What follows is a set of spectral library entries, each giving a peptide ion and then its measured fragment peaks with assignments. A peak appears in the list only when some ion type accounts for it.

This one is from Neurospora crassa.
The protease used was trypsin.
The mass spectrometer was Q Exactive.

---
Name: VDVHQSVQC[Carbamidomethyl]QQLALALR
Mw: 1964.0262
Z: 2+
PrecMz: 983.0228
masses: [110.072, 175.120, 187.108, 209.140, 215.103, 237.135, 266.125, 288.202, 342.213, 352.162, 353.156, 359.241, 365.196, 423.236, 451.232, 472.325, 480.222, 543.364, 579.289, 648.310, 656.449, 666.322, 747.381, 765.382, 784.509, 817.430, 817.923, 826.440, 893.447, 912.559, 1072.596, 1183.634, 1200.653, 1299.716, 1369.709, 1386.755, 1497.784, 1514.810]
heights: [999, 245, 23, 109, 57, 309, 274, 98, 23, 70, 43, 198, 143, 297, 292, 150, 75, 177, 207, 91, 108, 120, 82, 45, 109, 25, 52, 127, 52, 79, 234, 89, 380, 215, 49, 554, 131, 294]
assignment: ["immonium H", "y1", "a2", "int(VH-CO)", "b2", "int(VH)", "int(HQ)", "y2", "y3-NH3", "int(DVH)", "int(HQS)", "y3", "int(VHQ)", "a4", "b4", "y4", "int(DVHQ)", "y5", "b5", "b6-H2O", "y6", "b6", "b7-H2O", "b7", "y7", "y14-H2O^2", "y14-NH3^2", "y14^2", "b8", "y8", "y9", "y10-NH3", "y10", "y11", "y12-NH3", "y12", "y13-NH3", "y13"]
Chance of being right: 99%

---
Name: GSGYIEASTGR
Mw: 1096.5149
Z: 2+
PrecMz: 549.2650
masses: [112.088, 117.067, 127.051, 136.076, 145.061, 158.093, 175.120, 184.072, 193.097, 202.084, 215.115, 215.140, 221.092, 243.134, 308.124, 334.177, 337.152, 365.146, 420.221, 491.259, 602.289, 620.302, 733.386]
heights: [41, 37, 36, 999, 45, 110, 229, 141, 248, 23, 31, 44, 78, 40, 31, 24, 271, 36, 179, 492, 121, 739, 598]
assignment: ["immonium R-NH3", "a2", "b2-H2O", "immonium Y", "b2", "y1-NH3", "y1", "b3-H2O", "int(GY-CO)", "b3", "y2-NH3", "int(IE-CO)", "int(GY)", "int(IE)", "int(SGY)", "int(GYI)", "a4", "b4", "y4", "y5", "y6-H2O", "y6", "y7"]
Chance of being right: 99%

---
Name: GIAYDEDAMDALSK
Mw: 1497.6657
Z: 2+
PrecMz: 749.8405
masses: [129.103, 130.087, 136.076, 143.118, 147.113, 171.113, 185.129, 201.125, 207.113, 216.135, 234.146, 235.108, 242.150, 245.077, 279.098, 318.113, 347.230, 348.192, 350.136, 418.268, 431.141, 533.294, 664.330, 735.372, 850.399, 979.446, 1094.473]
heights: [550, 167, 868, 999, 199, 836, 121, 97, 392, 80, 376, 106, 452, 101, 90, 99, 157, 83, 82, 236, 101, 175, 121, 140, 146, 133, 243]
assignment: ["y1-H2O", "y1-NH3", "immonium Y", "a2", "y1", "b2", "int(IA)", "int(LS)", "int(AY-CO)", "y2-H2O", "y2", "int(AY)", "b3", "int(DE)", "int(YD)", "int(DAM)", "y3", "int(IAY)", "int(AYD)", "y4", "int(DEDA)", "y5", "y6", "y7", "y8", "y9", "y10"]
Chance of being right: 99%

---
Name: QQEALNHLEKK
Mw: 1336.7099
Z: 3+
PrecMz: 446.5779
masses: [101.072, 102.056, 110.072, 129.103, 130.087, 147.113, 239.115, 240.098, 275.208, 365.192, 368.157, 384.723, 386.239, 402.196, 439.194, 517.340, 552.276, 654.391, 666.326]
heights: [82, 71, 546, 999, 234, 245, 67, 142, 93, 64, 46, 41, 37, 39, 59, 111, 55, 47, 90]
assignment: ["a1", "immonium E", "immonium H", "y1-H2O", "y1-NH3", "y1", "b2-H2O", "b2-NH3", "y2", "int(LNH)", "b3-H2O", "y6^2", "y3-H2O", "b7-H2O^2", "b4-H2O", "y4", "b5-H2O", "y5", "b6-H2O"]
Chance of being right: 99%